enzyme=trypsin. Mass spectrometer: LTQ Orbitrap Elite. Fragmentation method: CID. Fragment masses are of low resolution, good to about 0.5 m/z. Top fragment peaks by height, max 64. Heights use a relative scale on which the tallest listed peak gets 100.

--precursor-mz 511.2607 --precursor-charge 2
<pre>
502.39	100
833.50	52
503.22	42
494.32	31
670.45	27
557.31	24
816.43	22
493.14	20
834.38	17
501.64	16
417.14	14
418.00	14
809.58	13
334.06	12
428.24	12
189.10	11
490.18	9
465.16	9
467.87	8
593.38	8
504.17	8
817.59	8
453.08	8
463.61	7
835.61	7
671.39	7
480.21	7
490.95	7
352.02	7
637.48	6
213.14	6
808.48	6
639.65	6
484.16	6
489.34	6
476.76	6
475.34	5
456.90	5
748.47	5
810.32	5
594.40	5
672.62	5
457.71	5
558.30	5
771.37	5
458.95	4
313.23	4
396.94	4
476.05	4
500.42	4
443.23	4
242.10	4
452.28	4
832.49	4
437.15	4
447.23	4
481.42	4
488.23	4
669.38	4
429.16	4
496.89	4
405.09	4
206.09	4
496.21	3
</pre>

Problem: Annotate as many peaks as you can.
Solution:
| m/z | ion |
|---|---|
| 189.10 | b2 |
| 334.06 | b3-H2O |
| 417.14 | y7 2+ |
| 428.24 | y4 |
| 429.16 | y4 13C |
| 447.23 | b4-H2O |
| 465.16 | b4 |
| 467.87 | y8 2+ |
| 502.39 | parent-H2O 2+ |
| 557.31 | y5 |
| 558.30 | y5 13C |
| 670.45 | y6 |
| 671.39 | y6 13C |
| 816.43 | y7-NH3 |
| 817.59 | y7-NH3 13C |
| 833.50 | y7 |
| 834.38 | y7 13C |

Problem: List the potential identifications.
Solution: STYIESSTK(+6.02)
Reliability: 99%